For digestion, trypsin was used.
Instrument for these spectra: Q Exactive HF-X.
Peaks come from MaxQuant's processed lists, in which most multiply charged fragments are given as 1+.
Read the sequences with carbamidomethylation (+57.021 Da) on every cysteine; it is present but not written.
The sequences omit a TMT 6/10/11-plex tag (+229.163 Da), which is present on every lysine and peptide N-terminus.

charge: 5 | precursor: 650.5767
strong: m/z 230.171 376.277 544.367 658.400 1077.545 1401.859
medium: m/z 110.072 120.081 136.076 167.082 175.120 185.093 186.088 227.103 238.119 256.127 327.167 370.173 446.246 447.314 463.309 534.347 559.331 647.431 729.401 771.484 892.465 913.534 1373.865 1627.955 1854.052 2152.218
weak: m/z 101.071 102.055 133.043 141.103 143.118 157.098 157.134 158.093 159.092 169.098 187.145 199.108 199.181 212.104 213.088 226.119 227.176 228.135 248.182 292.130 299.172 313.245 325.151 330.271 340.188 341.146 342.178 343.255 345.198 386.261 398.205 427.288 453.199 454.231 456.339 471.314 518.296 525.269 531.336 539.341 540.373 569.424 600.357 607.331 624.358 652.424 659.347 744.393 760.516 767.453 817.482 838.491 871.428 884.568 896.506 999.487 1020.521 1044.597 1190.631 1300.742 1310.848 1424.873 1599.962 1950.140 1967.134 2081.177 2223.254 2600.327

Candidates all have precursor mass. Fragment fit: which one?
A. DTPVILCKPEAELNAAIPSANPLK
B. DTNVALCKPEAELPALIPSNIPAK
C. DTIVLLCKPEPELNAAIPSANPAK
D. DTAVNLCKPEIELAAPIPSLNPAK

C, sequence DTIVLLCKPEPELNAAIPSANPAK. Ion matches (b and y): 4 for A, 8 for B, 18 for C and 8 for D.

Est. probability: 98%
Fragment assignments: 102.06 [immonium E], 133.04 [immonium C(cam)], 230.17 [whole tag], 299.17 [int(LNA)], 340.19 [int(PEL)], 345.20 [b1], 370.17 [int(PSAN)], 376.28 [y1], 446.25 [b2], 447.31 [y2], 453.20 [int(PEPE)], 454.23 [int(PELN)], 525.27 [int(PELNA)], 531.34 [a3], 544.37 [y3], 559.33 [b3], 658.40 [b4], 744.39 [int(CKPE)], 771.48 [b5], 884.57 [b6], 896.51 [y7-17], 913.53 [y7], 1044.60 [b7], 1373.87 [a8], 1401.86 [b8], 1599.96 [a10], 1627.96 [b10], 1854.05 [b12], 1967.13 [b13], 2081.18 [b14], 2152.22 [b15], 2223.25 [b16]